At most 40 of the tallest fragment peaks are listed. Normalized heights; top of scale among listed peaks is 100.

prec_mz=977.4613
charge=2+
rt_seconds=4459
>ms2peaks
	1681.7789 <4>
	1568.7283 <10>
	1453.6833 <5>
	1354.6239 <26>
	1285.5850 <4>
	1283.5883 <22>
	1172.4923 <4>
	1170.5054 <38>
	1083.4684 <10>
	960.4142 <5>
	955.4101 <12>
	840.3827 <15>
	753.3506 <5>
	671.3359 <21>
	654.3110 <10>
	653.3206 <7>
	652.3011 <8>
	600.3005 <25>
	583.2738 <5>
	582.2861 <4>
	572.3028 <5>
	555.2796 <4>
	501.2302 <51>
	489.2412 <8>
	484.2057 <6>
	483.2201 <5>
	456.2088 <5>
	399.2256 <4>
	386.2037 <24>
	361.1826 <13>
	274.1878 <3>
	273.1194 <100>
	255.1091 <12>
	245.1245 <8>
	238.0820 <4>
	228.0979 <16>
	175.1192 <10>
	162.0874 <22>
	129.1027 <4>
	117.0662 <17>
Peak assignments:
175.1192 y1
361.1826 y3
489.2412 y4
652.3011 y5
753.3506 y6
840.3827 y7
955.4101 y8
1083.4684 y9
1170.5054 y10
1283.5883 y11
1354.6239 y12
1453.6833 y13
1568.7283 y14
273.1194 b2
386.2037 b3
501.2302 b4
600.3005 b5
671.3359 b6
255.1091 b2-18
483.2201 b4-18
484.2057 b4-17
582.2861 b5-18
583.2738 b5-17
653.3206 b6-18
654.3110 b6-17
1285.5850 b12-17
117.0662 a1
245.1245 a2
572.3028 a5
399.2256 internal-IDVA
Likeliest peptide: (+57.02)-SQIDVALSQDSTYQGER - 45%

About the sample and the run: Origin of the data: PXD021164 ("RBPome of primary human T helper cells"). The origin of the sample is Homo sapiens. Sample conditions: material: CD4+ T helper cells (TH0 culture); treatment: UV crosslinking; extract: oligo-dT RNA interactome capture eluate, RNase treated. Cleavage enzyme: trypsin. Acquisition: HCD on Q Exactive HF.